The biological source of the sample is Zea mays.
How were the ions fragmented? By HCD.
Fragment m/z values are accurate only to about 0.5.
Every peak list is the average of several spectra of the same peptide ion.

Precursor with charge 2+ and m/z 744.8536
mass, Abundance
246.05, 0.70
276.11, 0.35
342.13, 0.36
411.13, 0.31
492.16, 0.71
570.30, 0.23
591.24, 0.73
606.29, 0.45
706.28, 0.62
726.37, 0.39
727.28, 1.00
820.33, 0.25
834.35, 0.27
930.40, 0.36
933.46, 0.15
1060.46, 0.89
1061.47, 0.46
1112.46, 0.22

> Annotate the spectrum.
276.11 is y2+ | 492.16 is y4+ | 591.24 is y5+ | 706.28 is y6+ | 1060.46 is y9+ | 1112.46 is b10+ | 930.40 is y8-NH3+ | 411.13 is b4-H2O+ | 1061.47 is y9+ isotope

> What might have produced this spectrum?
GSHM[Oxidation]LQIDVDTEK (prob. 99%)

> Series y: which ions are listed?
y2, y4, y5, y6 and y9.

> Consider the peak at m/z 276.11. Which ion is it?
The peak at m/z 276.11 belongs to y2+, i.e. the last 2 residues (EK), charge 1+.